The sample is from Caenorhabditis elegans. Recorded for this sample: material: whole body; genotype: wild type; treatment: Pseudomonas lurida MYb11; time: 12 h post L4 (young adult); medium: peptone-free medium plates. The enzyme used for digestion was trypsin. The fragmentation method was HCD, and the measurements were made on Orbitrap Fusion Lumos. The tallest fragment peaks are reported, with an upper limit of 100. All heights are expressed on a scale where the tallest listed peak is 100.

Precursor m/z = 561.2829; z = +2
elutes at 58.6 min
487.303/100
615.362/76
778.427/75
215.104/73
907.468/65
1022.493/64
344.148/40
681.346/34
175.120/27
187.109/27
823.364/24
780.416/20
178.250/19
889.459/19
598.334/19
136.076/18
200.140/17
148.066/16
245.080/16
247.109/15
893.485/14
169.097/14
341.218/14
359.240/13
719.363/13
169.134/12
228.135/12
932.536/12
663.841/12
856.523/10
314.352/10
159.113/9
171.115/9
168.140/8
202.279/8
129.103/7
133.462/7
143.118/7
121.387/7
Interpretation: VDEYQGAALR (prob. 99%)
Modified residues: none
Calculated mass: 1120.5513 Da
Mass error: -0.0 ppm
Annotation:
mz,ion
136.076,immonium Y
175.120,y1
187.109,a2
215.104,b2
245.080,DE internal
344.148,b3
359.240,y3
487.303,y5
598.334,y6-17
615.362,y6
778.427,y7
889.459,y8-18
907.468,y8
1022.493,y9